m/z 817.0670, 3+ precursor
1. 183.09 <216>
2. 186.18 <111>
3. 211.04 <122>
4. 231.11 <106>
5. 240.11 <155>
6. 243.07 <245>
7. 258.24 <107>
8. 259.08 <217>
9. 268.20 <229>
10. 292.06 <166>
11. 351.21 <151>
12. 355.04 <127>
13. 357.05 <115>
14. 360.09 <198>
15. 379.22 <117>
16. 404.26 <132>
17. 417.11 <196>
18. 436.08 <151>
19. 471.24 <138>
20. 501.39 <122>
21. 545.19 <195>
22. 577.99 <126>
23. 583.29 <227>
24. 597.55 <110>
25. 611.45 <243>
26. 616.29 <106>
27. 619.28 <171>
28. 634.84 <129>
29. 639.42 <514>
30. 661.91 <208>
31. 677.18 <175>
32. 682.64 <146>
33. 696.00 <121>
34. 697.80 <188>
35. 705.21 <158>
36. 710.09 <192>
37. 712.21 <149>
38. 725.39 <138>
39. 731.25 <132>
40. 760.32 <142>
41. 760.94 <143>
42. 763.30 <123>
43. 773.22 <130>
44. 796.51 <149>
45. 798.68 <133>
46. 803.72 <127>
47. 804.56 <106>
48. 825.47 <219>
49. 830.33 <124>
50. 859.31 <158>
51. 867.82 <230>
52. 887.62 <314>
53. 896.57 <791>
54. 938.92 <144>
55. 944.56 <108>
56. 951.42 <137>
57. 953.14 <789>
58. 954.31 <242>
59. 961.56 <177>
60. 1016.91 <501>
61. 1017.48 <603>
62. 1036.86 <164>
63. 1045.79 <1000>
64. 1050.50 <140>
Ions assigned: 357.05 (b4-NH3) | 360.09 (y3) | 417.11 (y4) | 471.24 (b5) | 545.19 (y5) | 619.28 (b12 2+) | 705.21 (b7) | 760.32 (b16 2+) | 803.72 (b17 2+) | 867.82 (b18 2+) | 887.62 (b19-H2O 2+) | 896.57 (b19 2+) | 953.14 (b20 2+) | 1017.48 (b21 2+) | 1045.79 (b22 2+)
Ranking:
  GMQGPPHPHGIQGGPASQGIQGPLM - highly likely, 90%
PTMs: none | Mass error: +0.0 ppm | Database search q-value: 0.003 | Peptide ends: one end was not made by the enzyme | Order not fixed by the main ion series: G1-P5, P6-H7, P8-Q12, G13-A16, P23-M25

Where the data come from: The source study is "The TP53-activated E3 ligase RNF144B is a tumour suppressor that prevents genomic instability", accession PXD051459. Species: Mus musculus. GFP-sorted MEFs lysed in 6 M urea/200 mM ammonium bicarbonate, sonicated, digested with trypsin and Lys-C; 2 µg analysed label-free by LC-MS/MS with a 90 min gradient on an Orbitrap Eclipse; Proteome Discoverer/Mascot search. Recorded for this sample: material: oncogene-expressing (E1A, HRas G12V) mouse embryonic fibroblasts; genotype: Rnf144b knockdown (shRNA); medium: DMEM with 10% FBS. Digest: trypsin. Mass spectrometer: Orbitrap Eclipse. Fragmentation method: HCD. Expect fragment mass errors of up to 0.5 m/z.